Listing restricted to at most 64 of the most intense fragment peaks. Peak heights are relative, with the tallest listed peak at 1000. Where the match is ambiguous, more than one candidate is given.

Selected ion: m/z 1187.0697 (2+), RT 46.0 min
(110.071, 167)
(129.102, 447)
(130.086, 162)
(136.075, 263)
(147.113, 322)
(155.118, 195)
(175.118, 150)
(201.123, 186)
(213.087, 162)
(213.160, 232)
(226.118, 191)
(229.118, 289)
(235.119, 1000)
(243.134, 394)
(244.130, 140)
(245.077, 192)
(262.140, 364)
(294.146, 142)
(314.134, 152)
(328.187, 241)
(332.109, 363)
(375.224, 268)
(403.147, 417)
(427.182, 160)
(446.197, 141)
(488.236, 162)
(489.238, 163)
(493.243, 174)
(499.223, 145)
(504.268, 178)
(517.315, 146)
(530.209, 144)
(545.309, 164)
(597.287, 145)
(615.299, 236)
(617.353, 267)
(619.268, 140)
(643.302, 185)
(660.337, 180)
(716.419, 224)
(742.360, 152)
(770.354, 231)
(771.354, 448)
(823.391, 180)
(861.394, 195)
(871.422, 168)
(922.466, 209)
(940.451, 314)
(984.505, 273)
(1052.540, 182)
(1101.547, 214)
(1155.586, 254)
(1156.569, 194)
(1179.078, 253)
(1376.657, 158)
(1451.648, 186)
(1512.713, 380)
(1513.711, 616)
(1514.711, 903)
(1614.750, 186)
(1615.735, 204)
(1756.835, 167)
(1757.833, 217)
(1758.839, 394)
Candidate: not identified
Neutral mass: 2372.125 Da

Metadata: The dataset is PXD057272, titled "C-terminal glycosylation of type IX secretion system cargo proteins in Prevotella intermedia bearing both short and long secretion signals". organism=Prevotella intermedia ATCC 25611 = DSM 20706. Proteins were proteolysed with trypsin. Measurements were performed with Orbitrap Fusion Lumos as the instrument.